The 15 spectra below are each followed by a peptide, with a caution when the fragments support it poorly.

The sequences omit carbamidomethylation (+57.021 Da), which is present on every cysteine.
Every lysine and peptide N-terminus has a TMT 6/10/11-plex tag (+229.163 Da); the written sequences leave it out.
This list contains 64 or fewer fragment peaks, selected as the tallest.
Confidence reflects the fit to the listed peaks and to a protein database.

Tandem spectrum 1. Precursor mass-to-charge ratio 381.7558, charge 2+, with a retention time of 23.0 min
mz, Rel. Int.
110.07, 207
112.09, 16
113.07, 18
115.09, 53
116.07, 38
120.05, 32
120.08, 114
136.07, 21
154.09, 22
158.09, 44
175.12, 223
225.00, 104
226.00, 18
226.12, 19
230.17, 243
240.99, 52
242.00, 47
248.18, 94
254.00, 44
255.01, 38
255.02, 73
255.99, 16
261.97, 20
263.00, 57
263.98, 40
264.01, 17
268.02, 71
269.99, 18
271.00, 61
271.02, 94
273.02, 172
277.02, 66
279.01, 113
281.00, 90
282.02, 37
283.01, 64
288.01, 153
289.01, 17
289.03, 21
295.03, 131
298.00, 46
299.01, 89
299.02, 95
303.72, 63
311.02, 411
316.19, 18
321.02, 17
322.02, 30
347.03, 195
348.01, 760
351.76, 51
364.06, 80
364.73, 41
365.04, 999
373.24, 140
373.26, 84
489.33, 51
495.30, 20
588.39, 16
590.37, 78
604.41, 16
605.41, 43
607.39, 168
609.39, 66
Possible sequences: unassigned

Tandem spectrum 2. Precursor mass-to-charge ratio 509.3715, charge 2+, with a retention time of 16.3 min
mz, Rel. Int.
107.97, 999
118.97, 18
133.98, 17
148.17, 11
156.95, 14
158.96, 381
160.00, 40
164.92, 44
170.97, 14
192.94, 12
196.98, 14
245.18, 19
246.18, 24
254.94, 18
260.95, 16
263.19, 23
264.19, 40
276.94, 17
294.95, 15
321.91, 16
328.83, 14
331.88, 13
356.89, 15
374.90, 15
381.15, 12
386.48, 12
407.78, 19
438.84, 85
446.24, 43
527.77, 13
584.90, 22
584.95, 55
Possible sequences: no peptide assigned

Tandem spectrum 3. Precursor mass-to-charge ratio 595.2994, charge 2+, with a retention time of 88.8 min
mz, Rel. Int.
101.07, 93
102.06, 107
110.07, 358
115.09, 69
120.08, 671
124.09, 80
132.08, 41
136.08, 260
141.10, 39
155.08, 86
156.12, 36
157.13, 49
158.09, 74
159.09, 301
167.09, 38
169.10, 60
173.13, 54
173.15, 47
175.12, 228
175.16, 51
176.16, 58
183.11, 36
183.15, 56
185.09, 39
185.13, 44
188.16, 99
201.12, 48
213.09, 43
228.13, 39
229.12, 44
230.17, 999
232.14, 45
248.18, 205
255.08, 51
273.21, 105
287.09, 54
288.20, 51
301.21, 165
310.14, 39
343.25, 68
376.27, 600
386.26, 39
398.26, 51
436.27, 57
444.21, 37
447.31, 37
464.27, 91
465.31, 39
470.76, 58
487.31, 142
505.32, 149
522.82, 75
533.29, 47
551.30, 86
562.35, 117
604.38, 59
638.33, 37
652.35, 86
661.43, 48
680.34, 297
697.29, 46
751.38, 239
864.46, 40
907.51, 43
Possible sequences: no confident match

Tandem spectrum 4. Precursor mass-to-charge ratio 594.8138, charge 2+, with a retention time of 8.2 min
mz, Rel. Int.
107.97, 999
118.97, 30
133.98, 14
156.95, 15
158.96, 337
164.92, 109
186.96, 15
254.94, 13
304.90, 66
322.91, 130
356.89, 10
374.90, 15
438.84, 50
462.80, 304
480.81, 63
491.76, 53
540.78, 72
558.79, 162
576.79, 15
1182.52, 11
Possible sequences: unknown

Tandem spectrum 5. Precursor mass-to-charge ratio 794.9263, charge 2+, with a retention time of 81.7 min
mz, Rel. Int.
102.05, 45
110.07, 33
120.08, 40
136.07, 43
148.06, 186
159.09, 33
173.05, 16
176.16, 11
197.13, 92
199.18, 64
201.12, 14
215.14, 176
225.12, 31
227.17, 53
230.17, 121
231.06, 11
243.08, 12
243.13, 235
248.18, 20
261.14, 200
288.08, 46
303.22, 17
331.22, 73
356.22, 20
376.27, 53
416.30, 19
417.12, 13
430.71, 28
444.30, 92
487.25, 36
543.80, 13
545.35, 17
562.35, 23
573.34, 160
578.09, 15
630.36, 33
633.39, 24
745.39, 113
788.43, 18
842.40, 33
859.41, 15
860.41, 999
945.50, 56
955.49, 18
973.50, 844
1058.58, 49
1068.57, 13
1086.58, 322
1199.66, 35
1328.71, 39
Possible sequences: no confident match

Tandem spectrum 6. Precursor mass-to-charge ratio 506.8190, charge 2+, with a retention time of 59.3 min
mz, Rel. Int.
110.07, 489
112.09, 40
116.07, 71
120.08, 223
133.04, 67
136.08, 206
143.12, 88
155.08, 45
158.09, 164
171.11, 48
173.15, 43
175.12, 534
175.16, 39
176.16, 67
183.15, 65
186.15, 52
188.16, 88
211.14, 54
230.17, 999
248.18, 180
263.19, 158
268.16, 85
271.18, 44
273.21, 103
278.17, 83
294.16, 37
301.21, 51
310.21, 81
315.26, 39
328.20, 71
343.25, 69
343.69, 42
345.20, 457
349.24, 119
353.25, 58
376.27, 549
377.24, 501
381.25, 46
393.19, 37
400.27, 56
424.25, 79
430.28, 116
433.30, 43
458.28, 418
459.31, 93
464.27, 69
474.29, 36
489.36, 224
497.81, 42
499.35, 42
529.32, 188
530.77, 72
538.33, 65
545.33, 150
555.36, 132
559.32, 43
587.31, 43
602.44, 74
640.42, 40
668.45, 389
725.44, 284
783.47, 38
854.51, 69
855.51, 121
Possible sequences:
  DIPLGIR [toss-up]
Annotated peaks: {"175.12": "y1", "555.36": "y5", "668.45": "y6", "345.20": "b1", "458.28": "b2", "725.44": "b5", "158.09": "y1-NH3", "271.18": "y2-NH3", "328.20": "y3-NH3", "538.33": "y5-NH3", "430.28": "a2", "497.81": "prec-H2O²⁺", "268.16": "internal PLG", "381.25": "internal IPLG", "112.09": "imm. R-NH3", "230.17": "cleaved tag"}

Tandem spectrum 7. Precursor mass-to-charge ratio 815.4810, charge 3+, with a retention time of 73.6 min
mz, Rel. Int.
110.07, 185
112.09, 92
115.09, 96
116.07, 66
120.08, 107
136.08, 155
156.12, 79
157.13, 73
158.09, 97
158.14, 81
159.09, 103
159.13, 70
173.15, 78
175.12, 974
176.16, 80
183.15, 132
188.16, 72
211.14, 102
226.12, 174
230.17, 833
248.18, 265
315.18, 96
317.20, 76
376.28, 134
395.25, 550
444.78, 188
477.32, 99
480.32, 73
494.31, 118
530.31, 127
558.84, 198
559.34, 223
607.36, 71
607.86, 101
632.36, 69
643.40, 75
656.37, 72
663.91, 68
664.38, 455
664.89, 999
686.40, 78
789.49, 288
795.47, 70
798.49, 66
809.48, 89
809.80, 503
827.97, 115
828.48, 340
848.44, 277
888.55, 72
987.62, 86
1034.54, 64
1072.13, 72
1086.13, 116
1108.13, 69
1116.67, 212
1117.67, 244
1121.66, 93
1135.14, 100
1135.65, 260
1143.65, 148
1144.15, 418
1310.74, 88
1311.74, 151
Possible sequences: none found

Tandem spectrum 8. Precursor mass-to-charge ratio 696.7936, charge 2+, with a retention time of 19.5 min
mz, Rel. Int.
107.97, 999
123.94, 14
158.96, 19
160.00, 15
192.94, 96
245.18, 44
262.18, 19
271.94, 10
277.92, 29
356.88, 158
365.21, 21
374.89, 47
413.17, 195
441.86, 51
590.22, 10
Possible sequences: unidentified

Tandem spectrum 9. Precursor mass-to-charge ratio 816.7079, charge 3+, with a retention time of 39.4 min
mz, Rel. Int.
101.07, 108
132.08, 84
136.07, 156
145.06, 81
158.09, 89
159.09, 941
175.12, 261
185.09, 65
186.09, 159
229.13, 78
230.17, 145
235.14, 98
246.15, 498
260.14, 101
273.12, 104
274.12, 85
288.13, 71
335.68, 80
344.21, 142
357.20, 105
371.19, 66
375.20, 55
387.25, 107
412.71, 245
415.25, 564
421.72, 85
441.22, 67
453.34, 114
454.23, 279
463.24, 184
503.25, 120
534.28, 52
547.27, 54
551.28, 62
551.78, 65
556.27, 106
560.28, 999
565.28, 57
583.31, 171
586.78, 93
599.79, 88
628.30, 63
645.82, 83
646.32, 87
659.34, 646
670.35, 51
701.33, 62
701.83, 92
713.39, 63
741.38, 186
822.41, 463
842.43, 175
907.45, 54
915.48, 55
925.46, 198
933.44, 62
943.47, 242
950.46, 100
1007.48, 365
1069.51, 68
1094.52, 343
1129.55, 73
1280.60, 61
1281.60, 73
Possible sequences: unassigned

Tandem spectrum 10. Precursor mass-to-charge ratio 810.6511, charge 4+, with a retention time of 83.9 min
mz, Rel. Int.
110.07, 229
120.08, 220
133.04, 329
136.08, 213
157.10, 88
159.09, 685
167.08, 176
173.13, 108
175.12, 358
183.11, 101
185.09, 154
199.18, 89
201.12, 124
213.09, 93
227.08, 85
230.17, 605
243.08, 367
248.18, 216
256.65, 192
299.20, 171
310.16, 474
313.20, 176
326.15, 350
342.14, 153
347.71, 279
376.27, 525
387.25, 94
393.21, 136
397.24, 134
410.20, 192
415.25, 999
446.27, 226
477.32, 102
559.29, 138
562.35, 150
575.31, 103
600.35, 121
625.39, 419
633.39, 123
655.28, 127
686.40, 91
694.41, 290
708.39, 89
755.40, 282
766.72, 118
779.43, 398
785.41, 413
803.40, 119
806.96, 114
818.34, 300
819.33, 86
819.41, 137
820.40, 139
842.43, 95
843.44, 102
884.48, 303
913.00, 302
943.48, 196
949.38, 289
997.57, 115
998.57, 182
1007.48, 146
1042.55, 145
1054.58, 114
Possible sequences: unidentified

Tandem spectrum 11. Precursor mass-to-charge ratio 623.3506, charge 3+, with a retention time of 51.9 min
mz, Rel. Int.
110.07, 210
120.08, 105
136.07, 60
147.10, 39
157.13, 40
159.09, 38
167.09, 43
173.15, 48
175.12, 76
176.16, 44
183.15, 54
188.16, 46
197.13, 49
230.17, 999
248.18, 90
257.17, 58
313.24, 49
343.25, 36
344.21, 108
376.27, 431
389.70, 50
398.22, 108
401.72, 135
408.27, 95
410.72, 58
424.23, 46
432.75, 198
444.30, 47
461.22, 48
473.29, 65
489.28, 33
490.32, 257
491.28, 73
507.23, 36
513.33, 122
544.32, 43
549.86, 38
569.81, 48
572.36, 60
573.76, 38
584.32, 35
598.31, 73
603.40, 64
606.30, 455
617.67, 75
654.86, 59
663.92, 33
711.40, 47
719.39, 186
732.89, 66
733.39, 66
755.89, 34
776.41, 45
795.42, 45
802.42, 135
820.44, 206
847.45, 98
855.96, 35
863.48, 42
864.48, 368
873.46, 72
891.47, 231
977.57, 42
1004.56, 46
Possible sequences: unidentified

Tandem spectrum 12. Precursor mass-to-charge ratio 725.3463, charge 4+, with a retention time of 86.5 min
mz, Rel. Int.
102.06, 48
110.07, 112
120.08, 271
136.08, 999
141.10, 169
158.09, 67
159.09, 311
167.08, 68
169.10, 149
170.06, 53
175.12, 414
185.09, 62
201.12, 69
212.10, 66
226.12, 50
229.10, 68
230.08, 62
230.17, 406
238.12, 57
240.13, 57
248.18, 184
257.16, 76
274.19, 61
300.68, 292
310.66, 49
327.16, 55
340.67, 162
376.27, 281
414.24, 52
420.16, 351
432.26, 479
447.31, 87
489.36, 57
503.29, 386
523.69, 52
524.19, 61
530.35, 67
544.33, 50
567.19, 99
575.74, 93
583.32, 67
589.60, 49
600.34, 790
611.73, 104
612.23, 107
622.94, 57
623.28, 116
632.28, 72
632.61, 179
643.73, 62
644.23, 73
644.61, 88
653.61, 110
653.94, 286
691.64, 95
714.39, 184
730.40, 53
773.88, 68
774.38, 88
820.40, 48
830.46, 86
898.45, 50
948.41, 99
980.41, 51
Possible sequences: unknown

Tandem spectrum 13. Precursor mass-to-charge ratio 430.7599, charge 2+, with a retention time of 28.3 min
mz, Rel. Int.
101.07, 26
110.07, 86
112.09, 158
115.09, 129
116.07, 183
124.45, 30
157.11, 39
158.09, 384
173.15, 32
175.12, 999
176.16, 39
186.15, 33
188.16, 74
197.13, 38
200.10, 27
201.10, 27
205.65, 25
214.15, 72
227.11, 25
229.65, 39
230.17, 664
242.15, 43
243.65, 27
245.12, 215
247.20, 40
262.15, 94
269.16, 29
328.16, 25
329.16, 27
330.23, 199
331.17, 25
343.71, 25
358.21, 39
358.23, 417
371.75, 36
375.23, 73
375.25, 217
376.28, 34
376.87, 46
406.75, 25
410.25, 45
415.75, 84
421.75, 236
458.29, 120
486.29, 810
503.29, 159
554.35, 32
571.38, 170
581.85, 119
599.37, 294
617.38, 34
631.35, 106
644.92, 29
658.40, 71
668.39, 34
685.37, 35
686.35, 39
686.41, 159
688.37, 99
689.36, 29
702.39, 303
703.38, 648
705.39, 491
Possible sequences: none found

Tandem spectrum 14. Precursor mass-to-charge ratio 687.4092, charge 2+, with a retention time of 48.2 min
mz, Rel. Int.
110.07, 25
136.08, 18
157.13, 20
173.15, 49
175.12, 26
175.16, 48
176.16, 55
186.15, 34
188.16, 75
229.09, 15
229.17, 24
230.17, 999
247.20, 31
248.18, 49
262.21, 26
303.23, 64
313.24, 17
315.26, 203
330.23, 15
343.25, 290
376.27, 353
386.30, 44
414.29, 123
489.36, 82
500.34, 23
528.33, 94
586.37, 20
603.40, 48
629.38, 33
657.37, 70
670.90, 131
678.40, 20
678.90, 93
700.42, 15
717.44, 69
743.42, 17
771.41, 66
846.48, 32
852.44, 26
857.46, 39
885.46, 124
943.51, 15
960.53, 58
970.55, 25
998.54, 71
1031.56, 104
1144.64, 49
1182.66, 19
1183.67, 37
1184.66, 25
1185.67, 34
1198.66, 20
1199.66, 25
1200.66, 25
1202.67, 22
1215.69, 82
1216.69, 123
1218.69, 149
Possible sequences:
  LANNQLDK [long shot]
  LANNQDLK [long shot]
Two adjacent residues could be the other way round.
Annotated peaks for the leading candidate: {"376.27": "y1", "846.48": "y5", "960.53": "y6", "1031.56": "y7", "343.25": "b1", "414.29": "b2", "528.33": "b3", "998.54": "b7", "586.37": "y3-H2O", "943.51": "y6-NH3", "315.26": "a1", "386.30": "a2", "500.34": "a3", "970.55": "a7", "678.40": "prec-H2O²⁺", "678.90": "prec-NH3²⁺", "230.17": "cleaved tag"}

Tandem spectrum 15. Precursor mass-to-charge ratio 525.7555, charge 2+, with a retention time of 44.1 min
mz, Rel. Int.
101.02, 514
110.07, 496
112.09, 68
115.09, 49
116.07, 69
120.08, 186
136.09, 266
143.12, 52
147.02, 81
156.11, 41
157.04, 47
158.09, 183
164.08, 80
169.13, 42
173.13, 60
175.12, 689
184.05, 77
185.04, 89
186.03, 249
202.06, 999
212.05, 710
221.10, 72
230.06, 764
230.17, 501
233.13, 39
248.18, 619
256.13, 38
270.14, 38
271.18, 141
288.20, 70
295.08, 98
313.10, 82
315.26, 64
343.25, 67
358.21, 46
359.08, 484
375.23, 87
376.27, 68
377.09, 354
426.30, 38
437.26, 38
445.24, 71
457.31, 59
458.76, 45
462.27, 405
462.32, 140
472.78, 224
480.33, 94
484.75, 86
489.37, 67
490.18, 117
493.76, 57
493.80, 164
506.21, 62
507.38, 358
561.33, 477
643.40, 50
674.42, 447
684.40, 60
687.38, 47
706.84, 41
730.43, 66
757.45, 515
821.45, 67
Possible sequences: no confident match

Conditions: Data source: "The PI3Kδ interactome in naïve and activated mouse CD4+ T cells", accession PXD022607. Sample from Mus musculus. Experimental condition: material: CD4+ T cell blasts; extract: streptavidin affinity purification; mixed: p110δ-AviTag vs control pull-down, unstimulated vs TCR-stimulated. The proteins were cleaved with trypsin. Note that the data were acquired on Q Exactive Plus with HCD fragmentation.